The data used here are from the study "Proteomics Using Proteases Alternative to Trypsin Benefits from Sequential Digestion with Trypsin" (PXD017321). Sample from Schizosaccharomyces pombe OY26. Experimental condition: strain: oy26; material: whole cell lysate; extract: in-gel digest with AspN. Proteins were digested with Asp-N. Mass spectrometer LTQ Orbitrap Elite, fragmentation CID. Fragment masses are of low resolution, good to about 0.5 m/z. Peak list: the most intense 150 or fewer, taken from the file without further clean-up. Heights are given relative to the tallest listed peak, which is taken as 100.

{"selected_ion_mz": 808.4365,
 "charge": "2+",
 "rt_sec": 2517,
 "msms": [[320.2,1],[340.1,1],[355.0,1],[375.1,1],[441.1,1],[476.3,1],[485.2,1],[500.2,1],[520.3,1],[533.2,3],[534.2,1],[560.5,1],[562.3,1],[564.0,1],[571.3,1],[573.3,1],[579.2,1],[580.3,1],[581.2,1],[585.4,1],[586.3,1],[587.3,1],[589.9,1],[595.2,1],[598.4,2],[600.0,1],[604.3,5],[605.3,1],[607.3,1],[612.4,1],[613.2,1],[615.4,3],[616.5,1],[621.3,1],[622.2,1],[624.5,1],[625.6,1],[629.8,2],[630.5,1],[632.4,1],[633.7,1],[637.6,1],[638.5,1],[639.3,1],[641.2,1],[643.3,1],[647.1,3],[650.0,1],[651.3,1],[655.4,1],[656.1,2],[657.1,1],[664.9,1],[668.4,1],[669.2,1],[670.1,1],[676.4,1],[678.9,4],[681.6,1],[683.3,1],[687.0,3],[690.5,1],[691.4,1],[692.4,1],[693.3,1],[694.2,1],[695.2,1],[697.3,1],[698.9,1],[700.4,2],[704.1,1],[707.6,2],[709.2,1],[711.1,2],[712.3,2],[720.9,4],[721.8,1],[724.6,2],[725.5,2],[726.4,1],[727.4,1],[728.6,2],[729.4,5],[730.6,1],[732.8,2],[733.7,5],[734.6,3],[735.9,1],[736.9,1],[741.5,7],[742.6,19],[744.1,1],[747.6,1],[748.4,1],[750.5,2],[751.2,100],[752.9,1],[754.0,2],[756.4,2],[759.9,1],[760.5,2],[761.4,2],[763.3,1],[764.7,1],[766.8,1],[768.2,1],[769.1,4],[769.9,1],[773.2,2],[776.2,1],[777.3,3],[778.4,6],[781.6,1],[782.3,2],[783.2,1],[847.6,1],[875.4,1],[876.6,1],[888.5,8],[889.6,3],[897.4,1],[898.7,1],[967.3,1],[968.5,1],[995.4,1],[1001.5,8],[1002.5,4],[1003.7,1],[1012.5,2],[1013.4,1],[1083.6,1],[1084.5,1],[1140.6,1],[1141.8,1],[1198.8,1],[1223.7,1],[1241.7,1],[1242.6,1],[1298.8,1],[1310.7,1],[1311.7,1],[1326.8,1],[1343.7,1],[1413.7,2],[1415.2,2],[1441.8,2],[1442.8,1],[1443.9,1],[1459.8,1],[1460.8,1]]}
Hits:
- DKNTRIFHAGTSIR (secure)
Theoretical neutral mass: 1614.8590 Da | Error: -0.4 ppm | Share of listed intensity explained: 43% | Source protein: Bifunctional purine biosynthetic protein ADE1 (ade1, P20772) | Position in protein: 363-376 | Taxon: Schizosaccharomyces pombe | Order not shown by the fragments: N3-R5, A9-R14
Peak annotations:
y6	604.3
y6 13C	605.3
b5	615.4
b5 13C	616.5
y12 2+	687.0
a6	700.4
b6	728.6
y7	741.5
y13 2+	751.2
y8	888.5
y8 13C	889.6
y9	1001.5
y9 13C	1002.5